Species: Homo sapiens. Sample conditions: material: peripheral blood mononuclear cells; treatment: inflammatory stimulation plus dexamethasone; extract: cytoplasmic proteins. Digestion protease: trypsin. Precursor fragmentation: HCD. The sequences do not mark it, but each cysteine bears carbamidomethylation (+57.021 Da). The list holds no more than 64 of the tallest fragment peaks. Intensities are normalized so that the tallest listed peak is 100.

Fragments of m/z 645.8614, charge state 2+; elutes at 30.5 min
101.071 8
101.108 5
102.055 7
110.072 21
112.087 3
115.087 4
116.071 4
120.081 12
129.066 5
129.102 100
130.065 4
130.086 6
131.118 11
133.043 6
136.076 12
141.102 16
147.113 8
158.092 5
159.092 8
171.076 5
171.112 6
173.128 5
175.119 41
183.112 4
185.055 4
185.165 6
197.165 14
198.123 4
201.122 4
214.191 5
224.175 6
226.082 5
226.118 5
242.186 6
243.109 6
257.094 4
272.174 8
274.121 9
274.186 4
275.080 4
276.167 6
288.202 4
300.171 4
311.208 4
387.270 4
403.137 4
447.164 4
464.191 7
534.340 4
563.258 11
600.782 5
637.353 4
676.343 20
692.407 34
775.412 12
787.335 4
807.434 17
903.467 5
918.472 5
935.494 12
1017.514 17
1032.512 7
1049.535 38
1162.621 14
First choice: KINQDGTFLVR (prob. 0.99)
Modified residues: none; Chemical formula: C57H95N17O17; Theoretical neutral mass: 1289.7092 Da; Precursor error: -0.7 ppm; Bonds covered: 9 of 10; Organism: Homo sapiens; Residues the ladder does not order: G6-T7
Peak assignments:
101.071 8 immonium Q
101.108 5 a1
102.055 7 none
110.072 21 none
112.087 3 immonium R-NH3
115.087 4 none
116.071 4 none
120.081 12 immonium F
129.066 5 none
129.102 100 none
130.065 4 none
130.086 6 none
131.118 11 none
133.043 6 none
136.076 12 none
141.102 16 none
147.113 8 none
158.092 5 y1-NH3
159.092 8 none
171.076 5 none
171.112 6 none
173.128 5 none
175.119 41 y1
183.112 4 none
185.055 4 none
185.165 6 none
197.165 14 none
198.123 4 none
201.122 4 none
214.191 5 a2
224.175 6 b2-H2O
226.082 5 none
226.118 5 none
242.186 6 b2
243.109 6 none
257.094 4 none
272.174 8 none
274.121 9 none
274.186 4 y2
275.080 4 none
276.167 6 none
288.202 4 none
300.171 4 none
311.208 4 none
387.270 4 y3
403.137 4 none
447.164 4 none
464.191 7 none
534.340 4 y4
563.258 11 none
600.782 5 none
637.353 4 precursor-NH3++
676.343 20 none
692.407 34 y6
775.412 12 none
787.335 4 none
807.434 17 y7
903.467 5 none
918.472 5 y8-NH3
935.494 12 y8
1017.514 17 none
1032.512 7 y9-NH3
1049.535 38 y9
1162.621 14 y10